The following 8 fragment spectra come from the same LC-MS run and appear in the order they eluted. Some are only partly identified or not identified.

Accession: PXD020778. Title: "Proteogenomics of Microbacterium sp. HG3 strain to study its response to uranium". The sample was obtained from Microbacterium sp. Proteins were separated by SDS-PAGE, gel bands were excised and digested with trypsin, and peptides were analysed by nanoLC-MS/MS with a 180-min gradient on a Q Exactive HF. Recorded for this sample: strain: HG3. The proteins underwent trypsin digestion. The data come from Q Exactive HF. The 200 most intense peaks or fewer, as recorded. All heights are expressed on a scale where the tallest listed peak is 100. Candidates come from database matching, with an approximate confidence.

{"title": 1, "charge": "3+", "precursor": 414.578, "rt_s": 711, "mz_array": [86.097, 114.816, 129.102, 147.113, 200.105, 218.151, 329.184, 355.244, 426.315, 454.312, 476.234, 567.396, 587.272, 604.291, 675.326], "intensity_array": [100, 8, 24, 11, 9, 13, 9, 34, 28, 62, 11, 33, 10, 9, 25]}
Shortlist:
* RVVVLAQEEAK [99%]
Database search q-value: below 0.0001 | Residues whose order the peaks leave open: R1-V3
Fragment annotation: {"86.097": "imm(L/I)", "129.102": "y1-18", "147.113": "y1", "218.151": "y2", "329.184": "y3-18", "355.244": "b3", "426.315": "a4", "454.312": "b4", "476.234": "y4", "567.396": "b5", "604.291": "y5", "675.326": "y6"}

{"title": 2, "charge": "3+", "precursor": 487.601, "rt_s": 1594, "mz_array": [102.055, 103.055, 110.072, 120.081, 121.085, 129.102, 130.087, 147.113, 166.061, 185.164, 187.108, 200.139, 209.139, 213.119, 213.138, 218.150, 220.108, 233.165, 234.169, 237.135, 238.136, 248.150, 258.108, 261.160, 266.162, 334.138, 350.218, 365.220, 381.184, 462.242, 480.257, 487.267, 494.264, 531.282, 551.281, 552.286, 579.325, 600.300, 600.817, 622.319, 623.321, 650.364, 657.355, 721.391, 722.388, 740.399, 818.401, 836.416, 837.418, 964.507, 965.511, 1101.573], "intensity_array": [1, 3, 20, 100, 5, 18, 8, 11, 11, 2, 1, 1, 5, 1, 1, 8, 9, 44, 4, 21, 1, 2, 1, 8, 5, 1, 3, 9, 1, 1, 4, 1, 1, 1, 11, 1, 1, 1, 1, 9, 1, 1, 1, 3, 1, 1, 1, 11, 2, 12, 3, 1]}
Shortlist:
* FIVHKDVAGEFAK [99%]
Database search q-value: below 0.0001 | Source protein: NAD-dependent succinate-semialdehyde dehydrogenase (NMQ05_14295, A0ACD4B3R4) | Residues whose order the peaks leave open: F1-I2
Fragment annotation: {"102.055": "imm(E)", "110.072": "imm(H)", "120.081": "imm(F)", "121.085": "imm(F) M+1", "129.102": "y1-18", "130.087": "y1-17", "147.113": "y1", "200.139": "y2-18", "209.139": "internal VH-28", "218.150": "y2", "233.165": "a2", "234.169": "a2 M+1", "237.135": "internal VH", "238.136": "internal VH M+1", "258.108": "internal AGE", "261.160": "b2", "266.162": "internal HK", "334.138": "internal GEF", "350.218": "internal IVH", "365.220": "y3", "480.257": "internal VHKD", "494.264": "y4", "551.281": "y5", "552.286": "y5 M+1", "600.817": "y11(2+)", "622.319": "y6", "623.321": "y6 M+1", "721.391": "y7", "722.388": "y7 M+1", "818.401": "y8-18", "836.416": "y8", "837.418": "y8 M+1", "964.507": "y9", "965.511": "y9 M+1", "1101.573": "y10"}

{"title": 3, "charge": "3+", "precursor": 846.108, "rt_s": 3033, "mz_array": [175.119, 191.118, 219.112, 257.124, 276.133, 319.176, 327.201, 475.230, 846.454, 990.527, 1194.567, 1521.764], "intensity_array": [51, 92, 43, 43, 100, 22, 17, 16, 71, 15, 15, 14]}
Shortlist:
* AFGAQIVLTDPTKGM[Oxidation]SGAIEETKR [90%]
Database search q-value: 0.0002 | Source protein: Cysteine synthase A (cysK, A0ACD4B229) | Residues whose order the peaks leave open: A1-F2, A4-Q5, I6-K13, G14-M15, S16-K23
Fragment annotation: {"175.119": "y1", "191.118": "a2", "219.112": "b2", "257.124": "internal GAQ", "276.133": "b3", "327.201": "internal PTK", "475.230": "b5", "990.527": "y9", "1194.567": "y11"}

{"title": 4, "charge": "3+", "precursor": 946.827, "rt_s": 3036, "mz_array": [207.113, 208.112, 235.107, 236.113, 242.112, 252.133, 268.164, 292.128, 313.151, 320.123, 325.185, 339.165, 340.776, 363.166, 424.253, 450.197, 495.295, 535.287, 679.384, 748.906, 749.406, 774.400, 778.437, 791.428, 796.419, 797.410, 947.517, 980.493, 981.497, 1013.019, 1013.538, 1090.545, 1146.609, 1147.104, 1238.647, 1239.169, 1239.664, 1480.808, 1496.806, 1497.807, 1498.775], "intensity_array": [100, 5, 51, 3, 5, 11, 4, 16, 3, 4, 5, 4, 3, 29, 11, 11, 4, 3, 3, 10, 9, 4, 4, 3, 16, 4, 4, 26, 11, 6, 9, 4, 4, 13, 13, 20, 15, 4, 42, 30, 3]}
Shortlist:
* AYQPSPGLGVAVSDPVQNPGLPPHRER [60%]
Fragment annotation: {"207.113": "a2", "235.107": "b2", "236.113": "b2 M+1", "242.112": "internal SPG", "268.164": "internal PGL", "292.128": "internal YQ", "313.151": "internal QPS", "325.185": "internal PVQ", "339.165": "internal PSPG", "363.166": "b3", "424.253": "internal PGLGV", "495.295": "internal PGLGVA", "748.906": "y13(2+)", "749.406": "y13(2+) M+1", "774.400": "y6-17", "791.428": "y6", "797.410": "y14-18(2+)", "1013.019": "y19(2+)", "1146.609": "y22(2+)", "1238.647": "y24(2+)", "1496.806": "y13", "1497.807": "y13 M+1"}

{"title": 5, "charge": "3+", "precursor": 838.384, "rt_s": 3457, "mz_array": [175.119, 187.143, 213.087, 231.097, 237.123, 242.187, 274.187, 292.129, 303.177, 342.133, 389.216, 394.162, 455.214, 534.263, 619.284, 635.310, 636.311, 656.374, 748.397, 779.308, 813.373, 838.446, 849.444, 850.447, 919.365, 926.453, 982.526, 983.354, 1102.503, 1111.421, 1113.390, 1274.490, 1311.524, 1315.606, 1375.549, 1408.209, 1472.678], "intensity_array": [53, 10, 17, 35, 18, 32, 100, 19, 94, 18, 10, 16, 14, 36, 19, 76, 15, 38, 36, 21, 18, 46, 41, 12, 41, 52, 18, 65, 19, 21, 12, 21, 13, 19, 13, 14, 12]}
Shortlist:
* IADAEGQQLIVTYQGM[Oxidation]C[Carbamidomethyl]SGGDQR [90%]
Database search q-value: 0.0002 | Residues whose order the peaks leave open: I1-Q8, I10-V11, G15-M16, S18-D21
Fragment annotation: {"175.119": "y1", "303.177": "y2", "619.284": "y6", "779.308": "y7", "813.373": "b8", "919.365": "y9-64", "926.453": "b9", "983.354": "y9", "1111.421": "y10", "1274.490": "y11", "1375.549": "y12"}

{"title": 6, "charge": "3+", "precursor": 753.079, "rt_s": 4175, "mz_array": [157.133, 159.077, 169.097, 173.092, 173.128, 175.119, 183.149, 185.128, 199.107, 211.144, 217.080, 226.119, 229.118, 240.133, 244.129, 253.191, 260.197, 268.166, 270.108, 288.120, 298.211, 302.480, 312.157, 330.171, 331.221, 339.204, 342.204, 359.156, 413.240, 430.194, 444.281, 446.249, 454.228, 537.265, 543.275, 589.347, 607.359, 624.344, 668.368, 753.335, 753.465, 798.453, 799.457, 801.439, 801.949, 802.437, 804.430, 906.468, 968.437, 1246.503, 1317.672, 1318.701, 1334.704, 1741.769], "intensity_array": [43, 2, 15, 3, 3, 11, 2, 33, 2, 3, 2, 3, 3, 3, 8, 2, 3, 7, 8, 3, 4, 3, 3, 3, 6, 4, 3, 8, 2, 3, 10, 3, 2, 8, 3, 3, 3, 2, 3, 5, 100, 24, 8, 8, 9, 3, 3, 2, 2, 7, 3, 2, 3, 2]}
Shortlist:
* ALLDTAAPAVPLGGPDLPQERR [90%]
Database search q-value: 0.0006 | Residues whose order the peaks leave open: A1-L2, T5-A7, P8-V10, P11-D16, L17-E20
Fragment annotation: {"157.133": "a2", "169.097": "internal AP", "173.092": "internal TA", "175.119": "y1", "183.149": "internal PL-28", "185.128": "b2", "211.144": "internal PL", "217.080": "internal DT", "226.119": "internal PQ", "229.118": "internal LD", "240.133": "internal AAP", "244.129": "internal TAA", "268.166": "internal PAV", "270.108": "internal GPD", "288.120": "internal DTA", "298.211": "b3", "331.221": "y2", "339.204": "internal LPQ", "342.204": "internal LLD", "359.156": "internal DTAA", "413.240": "b4", "454.228": "internal DLPQ", "537.265": "internal PLGGPD", "798.453": "y6", "799.457": "y6 M+1", "801.439": "y15(2+)", "1317.672": "y12-17", "1334.704": "y12"}

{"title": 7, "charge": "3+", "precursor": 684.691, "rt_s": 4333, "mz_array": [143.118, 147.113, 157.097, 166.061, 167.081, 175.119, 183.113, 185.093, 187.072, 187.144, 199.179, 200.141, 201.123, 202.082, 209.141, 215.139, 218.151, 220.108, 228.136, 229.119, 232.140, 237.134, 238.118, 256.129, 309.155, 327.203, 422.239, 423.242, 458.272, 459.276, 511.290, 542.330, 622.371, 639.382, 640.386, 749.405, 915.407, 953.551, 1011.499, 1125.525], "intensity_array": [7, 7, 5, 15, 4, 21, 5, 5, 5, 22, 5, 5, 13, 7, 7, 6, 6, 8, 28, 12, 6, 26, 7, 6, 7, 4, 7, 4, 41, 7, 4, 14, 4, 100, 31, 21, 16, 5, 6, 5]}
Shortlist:
* AGVVESGEADLASNIPPNLAK [90%]
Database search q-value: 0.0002 | Residues whose order the peaks leave open: A1-V3, E5-D10, L11-A12, S13-I15, P17-L19
Fragment annotation: {"147.113": "y1", "157.097": "internal GV", "187.072": "internal GE", "200.141": "a3", "201.123": "y2-17", "202.082": "internal SN", "218.151": "y2", "228.136": "b3", "229.119": "internal VE", "309.155": "internal PPN", "327.203": "b4", "422.239": "internal NIPP", "423.242": "internal NIPP M+1", "542.330": "y5", "639.382": "y6", "640.386": "y6 M+1", "915.407": "b10", "953.551": "y9"}

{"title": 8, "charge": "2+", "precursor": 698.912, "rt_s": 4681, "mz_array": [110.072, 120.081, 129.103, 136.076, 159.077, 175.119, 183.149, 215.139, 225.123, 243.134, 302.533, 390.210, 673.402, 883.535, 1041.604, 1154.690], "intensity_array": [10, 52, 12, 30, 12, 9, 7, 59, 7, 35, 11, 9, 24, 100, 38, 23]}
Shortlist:
* EILGTPIAVIGASR [90%]
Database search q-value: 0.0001 | Residues whose order the peaks leave open: E1-I2, G4-T5, P6-I7, A8-I10, G11-S13
Fragment annotation: {"159.077": "internal GT", "175.119": "y1", "215.139": "a2", "225.123": "b2-18", "243.134": "b2", "390.210": "y4", "673.402": "y7", "883.535": "y9", "1041.604": "y11", "1154.690": "y12"}